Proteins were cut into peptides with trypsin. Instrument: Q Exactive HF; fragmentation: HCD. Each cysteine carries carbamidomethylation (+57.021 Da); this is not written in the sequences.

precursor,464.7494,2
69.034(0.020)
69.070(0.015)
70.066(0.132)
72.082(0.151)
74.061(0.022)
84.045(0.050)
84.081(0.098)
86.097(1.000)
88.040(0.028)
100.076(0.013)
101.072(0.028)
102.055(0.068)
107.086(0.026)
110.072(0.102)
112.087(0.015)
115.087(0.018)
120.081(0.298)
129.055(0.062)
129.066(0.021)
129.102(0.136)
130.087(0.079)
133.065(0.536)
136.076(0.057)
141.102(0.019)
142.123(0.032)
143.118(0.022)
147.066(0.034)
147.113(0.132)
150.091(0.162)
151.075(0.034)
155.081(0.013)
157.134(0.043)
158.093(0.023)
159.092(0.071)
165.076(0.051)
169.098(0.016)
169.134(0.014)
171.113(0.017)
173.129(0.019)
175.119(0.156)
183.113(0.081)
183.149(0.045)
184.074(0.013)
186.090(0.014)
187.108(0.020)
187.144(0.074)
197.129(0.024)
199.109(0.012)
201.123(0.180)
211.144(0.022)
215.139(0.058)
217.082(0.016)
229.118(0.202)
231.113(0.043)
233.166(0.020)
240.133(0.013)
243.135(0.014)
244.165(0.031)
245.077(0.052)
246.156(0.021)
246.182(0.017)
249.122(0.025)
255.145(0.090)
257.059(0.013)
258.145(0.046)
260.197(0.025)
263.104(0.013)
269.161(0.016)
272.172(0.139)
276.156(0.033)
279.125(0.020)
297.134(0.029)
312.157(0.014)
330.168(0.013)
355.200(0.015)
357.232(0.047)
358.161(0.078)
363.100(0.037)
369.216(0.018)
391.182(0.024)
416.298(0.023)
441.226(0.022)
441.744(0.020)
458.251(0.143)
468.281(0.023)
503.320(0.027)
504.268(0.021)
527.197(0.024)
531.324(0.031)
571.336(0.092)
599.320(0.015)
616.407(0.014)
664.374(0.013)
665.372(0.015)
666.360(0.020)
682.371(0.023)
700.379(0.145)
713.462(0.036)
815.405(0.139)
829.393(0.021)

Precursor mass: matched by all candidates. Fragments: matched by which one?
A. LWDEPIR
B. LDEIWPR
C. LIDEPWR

B, namely LDEIWPR. Compare the matched b and y ions: 2 for A, 8 for B and 3 for C.

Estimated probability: 0.99
Fragment ions:
- Imm-L/I, 86.097
- b2, 229.118
- a2, 201.123
- y1, 175.119
- y5, 700.379
- y3, 458.251
- y2, 272.172
- y6, 815.405
- Imm-P, 70.066
- y4, 571.336
- y2-NH3, 255.145
- b3, 358.161
- Imm-W, 159.092
- Imm-E, 102.055
- int. EI-CO, 215.139
- int. DE, 245.077
- Imm-E-H2O, 84.045
- Imm-D, 88.040
- y1-NH3, 158.093
- y5-H2O, 682.371
- y3-NH3, 441.226
- int. DE-CO, 217.082
- Imm-R-NH3, 112.087
- int. EI, 243.135
- a3, 330.168